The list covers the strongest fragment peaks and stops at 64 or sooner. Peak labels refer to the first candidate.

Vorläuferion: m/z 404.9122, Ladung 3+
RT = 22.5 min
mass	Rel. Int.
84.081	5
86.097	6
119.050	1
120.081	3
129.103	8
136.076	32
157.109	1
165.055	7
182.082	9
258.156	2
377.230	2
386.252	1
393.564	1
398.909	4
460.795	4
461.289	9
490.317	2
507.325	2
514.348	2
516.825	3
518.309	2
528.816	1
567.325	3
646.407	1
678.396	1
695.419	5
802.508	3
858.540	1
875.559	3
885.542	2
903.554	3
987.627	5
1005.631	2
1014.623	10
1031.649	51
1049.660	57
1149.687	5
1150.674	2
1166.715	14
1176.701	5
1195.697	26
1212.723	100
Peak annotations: y1 182.082 | y4 567.325 | y5 695.419 | y8²⁺ 528.816 | b2 258.156 | b4 518.309 | b5 646.407 | b6 802.508 | b7 903.554 | b8 1031.649 | y5-NH3 678.396 | b7-H2O 885.542 | b8-NH3 1014.623 | b8-H2O²⁺ 507.325 | a3 377.230 | a4 490.317 | a7 875.559 | prec-H2O³⁺ 398.909 | prec 1212.723 | internal-KRT 386.252 | internal-KRTK 514.348 | imm(K-NH3) 84.081 | imm(L/I) 86.097 | imm(F) 120.081 | imm(Y) 136.076
Putative IDs:
- RTFLKRTKY - 0.99
Chemical formula: C56H93N17O13 | Calculated mass: 1211.7139 Da | Error: +0.7 ppm | Matched intensity: 63% | Bonds covered: 7 of 8 | Precursor neutral mass: 1211.715 Da | Order taken from the database: F3-L4

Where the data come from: Sample origin: Homo sapiens. No enzymatic digestion preceded the measurement of these peptides. Mass spectrometer used: orbitrap.